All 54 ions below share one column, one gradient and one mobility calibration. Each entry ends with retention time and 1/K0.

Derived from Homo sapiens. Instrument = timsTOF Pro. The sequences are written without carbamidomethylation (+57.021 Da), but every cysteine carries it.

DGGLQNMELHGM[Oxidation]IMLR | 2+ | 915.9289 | 62.8 min | 1.144
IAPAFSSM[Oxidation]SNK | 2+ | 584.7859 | 28.2 min | 0.897
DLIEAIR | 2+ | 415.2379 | 52.4 min | 0.783
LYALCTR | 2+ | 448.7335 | 34.9 min | 0.827
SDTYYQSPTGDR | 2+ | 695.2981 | 28.4 min | 0.937
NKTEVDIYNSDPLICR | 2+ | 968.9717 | 56.2 min | 1.139
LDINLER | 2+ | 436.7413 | 44.6 min | 0.785
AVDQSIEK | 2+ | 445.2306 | 16.8 min | 0.778
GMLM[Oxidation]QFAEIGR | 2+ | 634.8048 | 64.8 min | 0.945
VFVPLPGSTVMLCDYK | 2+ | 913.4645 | 84.1 min | 1.143
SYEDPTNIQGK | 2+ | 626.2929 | 31.0 min | 0.902
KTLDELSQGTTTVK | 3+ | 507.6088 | 33.7 min | 0.797
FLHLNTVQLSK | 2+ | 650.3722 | 50.5 min | 0.951
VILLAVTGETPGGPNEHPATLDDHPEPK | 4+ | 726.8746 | 58.7 min | 0.970
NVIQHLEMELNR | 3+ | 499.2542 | 60.5 min | 0.760
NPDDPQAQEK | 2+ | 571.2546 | 10.0 min | 0.862
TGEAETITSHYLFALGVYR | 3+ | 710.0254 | 82.0 min | 0.991
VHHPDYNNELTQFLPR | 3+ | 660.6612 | 58.7 min | 0.867
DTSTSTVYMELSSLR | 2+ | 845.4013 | 76.6 min | 1.075
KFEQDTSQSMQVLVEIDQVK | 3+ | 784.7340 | 70.3 min | 1.045
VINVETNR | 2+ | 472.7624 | 23.6 min | 0.817
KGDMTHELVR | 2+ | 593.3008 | 19.9 min | 0.912
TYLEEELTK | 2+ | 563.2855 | 44.9 min | 0.882
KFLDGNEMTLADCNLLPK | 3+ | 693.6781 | 73.0 min | 0.968
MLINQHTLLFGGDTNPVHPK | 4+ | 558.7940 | 60.7 min | 0.893
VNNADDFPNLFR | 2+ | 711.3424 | 67.7 min | 0.969
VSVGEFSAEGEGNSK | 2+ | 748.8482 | 39.7 min | 0.985
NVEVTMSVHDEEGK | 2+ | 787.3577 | 33.6 min | 1.040
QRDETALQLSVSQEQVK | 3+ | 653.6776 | 43.8 min | 0.927
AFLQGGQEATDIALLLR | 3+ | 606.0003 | 90.7 min | 0.879
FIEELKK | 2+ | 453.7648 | 27.7 min | 0.806
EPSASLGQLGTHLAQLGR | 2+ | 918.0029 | 63.8 min | 1.234
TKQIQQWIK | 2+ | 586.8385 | 66.2 min | 0.914
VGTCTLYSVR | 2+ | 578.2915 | 38.8 min | 0.893
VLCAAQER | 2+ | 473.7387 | 17.4 min | 0.816
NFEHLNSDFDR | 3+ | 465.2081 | 39.2 min | 0.785
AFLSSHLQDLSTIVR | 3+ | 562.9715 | 70.6 min | 0.848
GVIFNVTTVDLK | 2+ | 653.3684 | 72.4 min | 0.967
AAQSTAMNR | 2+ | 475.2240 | 0.7 min | 0.791
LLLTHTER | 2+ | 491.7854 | 23.3 min | 0.872
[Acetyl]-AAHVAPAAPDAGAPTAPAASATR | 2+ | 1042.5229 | 103.1 min | 1.242
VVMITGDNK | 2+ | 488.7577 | 29.1 min | 0.837
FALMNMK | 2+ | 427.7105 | 51.1 min | 0.783
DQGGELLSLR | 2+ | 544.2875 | 53.8 min | 0.874
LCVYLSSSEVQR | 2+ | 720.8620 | 49.7 min | 1.005
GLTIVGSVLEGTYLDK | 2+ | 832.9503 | 87.3 min | 1.099
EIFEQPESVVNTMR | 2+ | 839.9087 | 63.7 min | 1.060
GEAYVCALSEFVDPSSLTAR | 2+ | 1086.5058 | 90.6 min | 1.219
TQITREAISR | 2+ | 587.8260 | 55.3 min | 0.897
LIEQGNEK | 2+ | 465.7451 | 16.2 min | 0.802
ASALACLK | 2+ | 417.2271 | 30.6 min | 0.780
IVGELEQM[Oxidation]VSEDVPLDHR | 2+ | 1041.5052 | 63.9 min | 1.196
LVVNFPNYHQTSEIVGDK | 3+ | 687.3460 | 61.9 min | 0.877
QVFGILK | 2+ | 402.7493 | 51.5 min | 0.788